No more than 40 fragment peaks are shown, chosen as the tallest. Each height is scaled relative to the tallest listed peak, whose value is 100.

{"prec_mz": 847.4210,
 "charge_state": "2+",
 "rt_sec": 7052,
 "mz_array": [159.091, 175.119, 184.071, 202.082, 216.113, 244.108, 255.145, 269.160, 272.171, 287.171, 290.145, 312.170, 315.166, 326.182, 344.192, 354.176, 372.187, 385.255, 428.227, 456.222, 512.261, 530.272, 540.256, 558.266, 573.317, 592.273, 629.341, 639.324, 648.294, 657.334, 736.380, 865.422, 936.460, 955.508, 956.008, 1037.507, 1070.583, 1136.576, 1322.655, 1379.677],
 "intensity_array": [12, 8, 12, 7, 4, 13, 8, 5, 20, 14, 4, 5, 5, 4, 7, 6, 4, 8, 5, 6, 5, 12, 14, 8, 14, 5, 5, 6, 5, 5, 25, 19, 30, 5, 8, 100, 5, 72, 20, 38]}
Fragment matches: 159.091 = Imm-W, 175.119 = y(1), 184.071 = b(3)-H2O, 202.082 = b(3), 216.113 = GW-CO internal, 244.108 = GW internal, 255.145 = y(2)-NH3, 272.171 = y(2), 287.171 = a(4), 315.166 = b(4), 344.192 = a(5), 354.176 = b(5)-H2O, 372.187 = b(5), 385.255 = y(3), 530.272 = a(6), 540.256 = b(6)-H2O, 558.266 = b(6), 573.317 = y(5), 629.341 = a(7), 639.324 = b(7)-H2O, 657.334 = b(7), 736.380 = y(6), 865.422 = y(7), 936.460 = y(8), 1037.507 = y(9), 1136.576 = y(10), 1322.655 = y(11), 1379.677 = y(12)
Peptide: GSGLGWVTAEYGMLPR - secure, 99%
Modifications: none | Monoisotopic mass: 1692.8294 Da | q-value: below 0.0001 | Organism: Ruegeria pomeroyi | Observed mass: 1692.827 Da | Residues the ladder does not order: G1-G3, G12-M13

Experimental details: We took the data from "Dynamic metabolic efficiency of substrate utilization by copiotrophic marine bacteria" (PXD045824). Species listed for the study: Alteromonas macleodii and Ruegeria pomeroyi DSS-3. The sample: strain: DSS-3; material: cells; medium: glucose + acetate. The peptides result from digestion with trypsin. Note that the instrument was Orbitrap Fusion.